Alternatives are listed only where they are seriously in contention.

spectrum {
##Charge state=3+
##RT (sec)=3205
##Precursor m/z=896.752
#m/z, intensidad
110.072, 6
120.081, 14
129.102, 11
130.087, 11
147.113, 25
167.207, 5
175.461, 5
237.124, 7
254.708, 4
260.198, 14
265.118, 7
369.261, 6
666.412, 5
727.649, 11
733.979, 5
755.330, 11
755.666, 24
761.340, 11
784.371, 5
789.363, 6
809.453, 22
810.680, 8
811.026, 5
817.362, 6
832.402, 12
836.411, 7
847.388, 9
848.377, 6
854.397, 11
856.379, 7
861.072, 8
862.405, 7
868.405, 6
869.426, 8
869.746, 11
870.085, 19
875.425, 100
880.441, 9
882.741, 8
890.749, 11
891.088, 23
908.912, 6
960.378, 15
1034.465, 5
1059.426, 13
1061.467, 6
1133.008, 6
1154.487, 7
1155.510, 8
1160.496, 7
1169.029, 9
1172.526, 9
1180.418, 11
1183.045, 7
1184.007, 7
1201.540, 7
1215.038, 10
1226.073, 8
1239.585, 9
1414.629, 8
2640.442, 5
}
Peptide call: LVRPEVDVM(ox)C(cam)TAFHDNEETFLK, carrying a sodium ion in place of a proton (+21.982 Da) at an undetermined site
ID confidence: tentative, 40%
Neutral mass: 2687.234 Da
Peaks accounted for: {"imm. H": 110.07, "imm. F": 120.08, "y(1)-H2O": 129.10, "y(1)-NH3": 130.09, "y(1)": 147.11, "y(2)": 260.20, "b(3)": 369.26, "b(7)": 809.45, "y(13)++": 817.36, "b(14)++": 836.41, "p-CH4SO+++": 875.43, "y(7)": 880.44, "p-H2O+++": 890.75, "p-NH3+++": 891.09, "y(19)++": 1160.50, "b(20)++": 1215.04}

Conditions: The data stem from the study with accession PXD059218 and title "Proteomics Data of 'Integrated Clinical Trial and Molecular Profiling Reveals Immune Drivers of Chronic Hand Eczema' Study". Sample species: Homo sapiens. Conditions of this sample: material: skin. The protease here was trypsin. Spectra were recorded on Orbitrap Exploris 480 using HCD fragmentation.